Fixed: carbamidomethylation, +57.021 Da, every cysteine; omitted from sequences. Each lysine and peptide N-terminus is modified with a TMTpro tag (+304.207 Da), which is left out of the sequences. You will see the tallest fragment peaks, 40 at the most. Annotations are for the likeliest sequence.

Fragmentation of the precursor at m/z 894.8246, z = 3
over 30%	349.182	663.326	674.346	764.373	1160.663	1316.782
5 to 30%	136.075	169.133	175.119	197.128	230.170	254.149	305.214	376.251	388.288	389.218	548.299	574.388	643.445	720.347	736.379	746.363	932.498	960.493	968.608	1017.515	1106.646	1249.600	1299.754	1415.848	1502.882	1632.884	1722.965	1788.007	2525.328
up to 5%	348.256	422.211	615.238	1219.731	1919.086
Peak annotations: 175.119 y1, 349.182 y3, 674.346 y6, 1106.646 y7, 1219.731 y8, 1316.782 y9, 1415.848 y10, 1502.882 y11, 1722.965 y13, 1919.086 y15, 376.251 b1, 548.299 b3, 663.326 b4, 764.373 b5, 960.493 b7, 1017.515 b8, 1299.754 y9-NH3, 746.363 b5-H2O, 1249.600 b10-H2O, 348.256 a1, 736.379 a5, 932.498 a7, 169.133 int(PV-CO), 197.128 int(PV), 254.149 int(PVG), 643.445 int(PIK), 968.608 int(PIKPLD), 136.075 immonium Y, 305.214 cleaved tag
Proposed peptide: AGDDTPVGYSVPIKPLDSSR (confidence 0.99)
Modified residues: only the fixed ones; Mass error: -0.1 ppm; Matched intensity: 82%; Cleavages seen: 14 of 19; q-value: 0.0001; Organism: Mus musculus; Measured neutral mass: 2681.452 Da

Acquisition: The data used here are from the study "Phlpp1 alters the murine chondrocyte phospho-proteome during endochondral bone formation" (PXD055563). The origin of the sample is Mus musculus. Recorded for this sample: material: chondrocytes; extract: total protein (unenriched); fraction: 04. For digestion, trypsin was used. What were the spectra measured on? Orbitrap Fusion Lumos.